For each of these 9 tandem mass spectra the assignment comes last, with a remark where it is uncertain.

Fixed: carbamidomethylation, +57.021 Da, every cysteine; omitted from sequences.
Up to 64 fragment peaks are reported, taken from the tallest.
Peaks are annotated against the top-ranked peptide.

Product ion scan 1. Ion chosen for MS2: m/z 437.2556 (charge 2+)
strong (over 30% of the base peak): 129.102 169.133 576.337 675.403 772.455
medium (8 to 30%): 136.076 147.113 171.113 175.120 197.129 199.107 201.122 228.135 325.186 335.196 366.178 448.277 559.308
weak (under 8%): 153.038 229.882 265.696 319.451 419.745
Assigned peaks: 147.113 -> y1 +K, 335.196 -> y3 +ST, 448.277 -> y4 +L, 576.337 -> y5 +Q, 675.403 -> y6 +V, 772.455 -> y7 +P, 199.107 -> b2 +TP, 129.102 -> y1-H2O, 559.308 -> y5-NH3, 171.113 -> a2, 169.133 -> int. PV-CO, 197.129 -> int. PV, 201.122 -> int. LS, 228.135 -> int. VQ, 325.186 -> int. PVQ
Hits: {"TPVQLSTK": 0.98}
Precursor error: -0.1 ppm
Bond coverage: 6 of 7
Source protein: RNA polymerase II degradation factor 1-like isoform X2 (LOC113504864, A0A7E5WS72)
Protein's organism: Trichoplusia ni

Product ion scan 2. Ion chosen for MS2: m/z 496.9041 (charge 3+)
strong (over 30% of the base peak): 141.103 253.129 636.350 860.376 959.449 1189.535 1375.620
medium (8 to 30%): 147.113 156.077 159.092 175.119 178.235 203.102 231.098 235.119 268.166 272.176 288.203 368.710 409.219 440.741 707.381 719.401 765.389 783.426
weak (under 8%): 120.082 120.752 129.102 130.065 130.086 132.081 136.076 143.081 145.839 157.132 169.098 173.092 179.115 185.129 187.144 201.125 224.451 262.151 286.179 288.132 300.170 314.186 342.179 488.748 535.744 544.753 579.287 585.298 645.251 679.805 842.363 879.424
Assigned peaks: -
Hits: unidentified

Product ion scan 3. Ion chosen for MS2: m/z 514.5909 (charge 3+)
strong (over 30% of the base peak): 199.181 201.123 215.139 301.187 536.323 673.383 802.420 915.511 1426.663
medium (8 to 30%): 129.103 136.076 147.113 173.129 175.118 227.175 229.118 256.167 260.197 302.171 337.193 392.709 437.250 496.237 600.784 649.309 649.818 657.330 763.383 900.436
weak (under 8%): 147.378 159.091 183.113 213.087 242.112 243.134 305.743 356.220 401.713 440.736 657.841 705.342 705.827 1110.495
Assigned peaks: -
Hits: not identified

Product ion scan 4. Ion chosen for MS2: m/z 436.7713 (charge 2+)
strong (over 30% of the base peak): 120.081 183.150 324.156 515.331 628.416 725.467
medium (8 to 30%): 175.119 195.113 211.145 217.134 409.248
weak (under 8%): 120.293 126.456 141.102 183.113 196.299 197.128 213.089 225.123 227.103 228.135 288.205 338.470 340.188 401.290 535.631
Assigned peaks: 175.119 -> y1 +R, 288.205 -> y2 +L, 401.290 -> y3 +I, 515.331 -> y4 +N, 628.416 -> y5 +L, 725.467 -> y6 +P, 217.134 -> a2, 183.150 -> int. PL-CO, 211.145 -> int. PL, 228.135 -> int. LN, 120.081 -> immonium F
Hits: {"FPLNILR": 0.90, "FPINILR": 0.05}
Mass alone cannot separate the I and L versions.
Precursor error: +0.1 ppm
Bond coverage: 6 of 6

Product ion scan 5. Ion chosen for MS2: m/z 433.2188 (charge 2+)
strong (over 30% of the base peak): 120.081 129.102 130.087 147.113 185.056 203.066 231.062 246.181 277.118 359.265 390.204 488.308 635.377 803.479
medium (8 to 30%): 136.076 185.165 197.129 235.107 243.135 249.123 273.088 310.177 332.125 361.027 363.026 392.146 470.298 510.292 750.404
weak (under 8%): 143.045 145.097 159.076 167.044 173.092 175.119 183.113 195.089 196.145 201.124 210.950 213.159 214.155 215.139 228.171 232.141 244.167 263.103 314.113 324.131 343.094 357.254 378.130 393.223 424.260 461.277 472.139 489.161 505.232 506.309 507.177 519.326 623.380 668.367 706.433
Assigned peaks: 147.113 -> y1 +K, 246.181 -> y2 +V, 359.265 -> y3 +L, 488.308 -> y4 +E, 635.377 -> y5 +F, 750.404 -> y6 +D, 231.062 -> b2 +DD, 378.130 -> b3 +F, 507.177 -> b4 +E, 129.102 -> y1-H2O, 130.087 -> y1-NH3, 228.171 -> y2-H2O, 470.298 -> y4-H2O, 489.161 -> b4-H2O, 203.066 -> a2, 185.165 -> int. LV-CO, 213.159 -> int. LV, 215.139 -> int. EL-CO, 235.107 -> int. DF-CO, 243.135 -> int. EL, 249.123 -> int. FE-CO, 263.103 -> int. DF, 277.118 -> int. FE, 390.204 -> int. FEL, 392.146 -> int. DFE, 505.232 -> int. DFEL, 120.081 -> immonium F
Hits: {"DDFELVK": 0.98}
Precursor error: +0.2 ppm
Bond coverage: 6 of 6

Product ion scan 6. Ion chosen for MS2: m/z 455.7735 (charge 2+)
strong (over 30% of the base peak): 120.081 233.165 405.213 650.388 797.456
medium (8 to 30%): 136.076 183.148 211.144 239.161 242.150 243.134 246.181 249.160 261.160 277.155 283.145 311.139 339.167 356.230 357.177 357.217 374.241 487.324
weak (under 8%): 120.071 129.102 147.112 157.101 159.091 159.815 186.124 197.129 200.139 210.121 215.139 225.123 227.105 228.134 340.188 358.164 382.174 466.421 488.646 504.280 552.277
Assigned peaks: 147.112 -> y1 +K, 246.181 -> y2 +V, 374.241 -> y3 +Q, 487.324 -> y4 +L, 650.388 -> y5 +Y, 797.456 -> y6 +F, 261.160 -> b2 +LF, 129.102 -> y1-H2O, 356.230 -> y3-H2O, 357.217 -> y3-NH3, 233.165 -> a2, 200.139 -> int. QV-CO, 228.134 -> int. QV, 242.150 -> int. LQ, 249.160 -> int. YL-CO, 277.155 -> int. YL, 283.145 -> int. FY-CO, 311.139 -> int. FY, 405.213 -> int. YLQ, 504.280 -> int. YLQV, 120.081 -> immonium F, 136.076 -> immonium Y
Hits: {"LFYLQVK": 0.90}
Precursor error: +0.1 ppm
Bond coverage: 6 of 6

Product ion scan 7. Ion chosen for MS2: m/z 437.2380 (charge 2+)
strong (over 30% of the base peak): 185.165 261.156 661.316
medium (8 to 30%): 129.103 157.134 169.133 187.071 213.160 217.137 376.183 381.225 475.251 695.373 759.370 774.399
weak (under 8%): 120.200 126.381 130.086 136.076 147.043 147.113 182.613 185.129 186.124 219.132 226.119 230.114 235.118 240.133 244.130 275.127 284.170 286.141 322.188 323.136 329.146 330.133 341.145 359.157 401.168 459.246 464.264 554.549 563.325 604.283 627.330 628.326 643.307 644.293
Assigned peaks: 147.113 -> y1 +K, 261.156 -> y2 +N, 376.183 -> y3 +D, 475.251 -> y4 +V, 661.316 -> y6 +GE, 774.399 -> y7 +I, 213.160 -> b2 +VI, 129.103 -> y1-H2O, 130.086 -> y1-NH3, 244.130 -> y2-NH3, 359.157 -> y3-NH3, 643.307 -> y6-H2O, 644.293 -> y6-NH3, 185.165 -> a2, 187.071 -> int. GE, 286.141 -> int. GEV, 329.146 -> int. VDN, 401.168 -> int. GEVD
Hits: {"VIGEVDNK": 0.99}
Precursor error: +1.3 ppm
Bond coverage: 6 of 7
Source protein: Uncharacterized protein LOC113504102 (LOC113504102, A0A7E5WMQ4)
Protein's organism: Trichoplusia ni

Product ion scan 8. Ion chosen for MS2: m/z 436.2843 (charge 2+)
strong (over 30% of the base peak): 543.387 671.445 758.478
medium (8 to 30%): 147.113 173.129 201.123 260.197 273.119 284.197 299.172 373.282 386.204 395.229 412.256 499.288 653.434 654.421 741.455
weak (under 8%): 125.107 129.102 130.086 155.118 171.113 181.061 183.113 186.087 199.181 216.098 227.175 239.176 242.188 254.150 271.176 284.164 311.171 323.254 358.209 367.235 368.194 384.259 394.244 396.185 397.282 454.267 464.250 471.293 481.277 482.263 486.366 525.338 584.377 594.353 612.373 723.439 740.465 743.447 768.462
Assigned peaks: 147.113 -> y1 +K, 260.197 -> y2 +I, 373.282 -> y3 +L, 486.366 -> y4 +I, 543.387 -> y5 +G, 671.445 -> y6 +Q, 758.478 -> y7 +S, 201.123 -> b2 +LS, 386.204 -> b4 +QG, 499.288 -> b5 +I, 612.373 -> b6 +L, 129.102 -> y1-H2O, 130.086 -> y1-NH3, 242.188 -> y2-H2O, 654.421 -> y6-NH3, 740.465 -> y7-H2O, 741.455 -> y7-NH3, 183.113 -> b2-H2O, 311.171 -> b3-H2O, 368.194 -> b4-H2O, 481.277 -> b5-H2O, 482.263 -> b5-NH3, 173.129 -> a2, 358.209 -> a4, 471.293 -> a5, 584.377 -> a6, 171.113 -> int. GI, 186.087 -> int. QG, 199.181 -> int. IL-CO, 216.098 -> int. SQ, 227.175 -> int. IL, 273.119 -> int. SQG, 284.197 -> int. GIL, 299.172 -> int. QGI, 397.282 -> int. GILI, 412.256 -> int. QGIL
Hits: {"LSQGILIK": 0.99}
Precursor error: +0.2 ppm
Bond coverage: 7 of 7
Source protein: Exosome complex component RRP4 (LOC113492526, A0A7E5VBY2)
Protein's organism: Trichoplusia ni

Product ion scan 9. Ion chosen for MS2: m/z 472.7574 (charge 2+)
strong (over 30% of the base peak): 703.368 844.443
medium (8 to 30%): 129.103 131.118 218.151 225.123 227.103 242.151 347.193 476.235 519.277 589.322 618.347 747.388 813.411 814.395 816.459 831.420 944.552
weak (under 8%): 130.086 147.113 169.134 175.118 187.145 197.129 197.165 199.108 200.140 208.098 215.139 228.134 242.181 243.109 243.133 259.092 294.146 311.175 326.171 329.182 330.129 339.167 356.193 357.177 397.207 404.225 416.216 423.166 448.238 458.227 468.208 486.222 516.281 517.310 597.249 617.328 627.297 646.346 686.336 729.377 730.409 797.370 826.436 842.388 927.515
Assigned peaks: 147.113 -> y1 +K, 218.151 -> y2 +A, 347.193 -> y3 +E, 476.235 -> y4 +E, 589.322 -> y5 +L, 703.368 -> y6 +N, 831.420 -> y7 +Q, 416.216 -> y7^2, 242.151 -> b2 +LQ, 356.193 -> b3 +N, 129.103 -> y1-H2O, 130.086 -> y1-NH3, 200.140 -> y2-H2O, 329.182 -> y3-H2O, 458.227 -> y4-H2O, 686.336 -> y6-NH3, 813.411 -> y7-H2O, 814.395 -> y7-NH3, 225.123 -> b2-NH3, 339.167 -> b3-NH3, 215.139 -> int. LE-CO, 228.134 -> int. NL, 243.109 -> int. QN, 243.133 -> int. LE, 259.092 -> int. EE, 330.129 -> int. EEA, 357.177 -> int. NLE, 486.222 -> int. NLEE
Hits: {"LQNLEEAK": 0.99}
Precursor error: +2.9 ppm
Bond coverage: 7 of 7
Source protein: Asparagine--tRNA ligase, cytoplasmic (LOC113503013, A0A7E5WIQ6)
Protein's organism: Trichoplusia ni

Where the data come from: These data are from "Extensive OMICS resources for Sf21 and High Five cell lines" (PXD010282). The study's record names Spodoptera frugiperda and Trichoplusia ni. Proteogenomic resource study building genome assemblies and gene predictions for the insect cell lines Sf21 (Spodoptera frugiperda) and High Five (Trichoplusia ni). Deep proteomes of each cell line were acquired to validate predicted genes; there is no experimental treatment. Digestion protease: trypsin. The software merged each recognised isotope cluster into one peak at charge 1.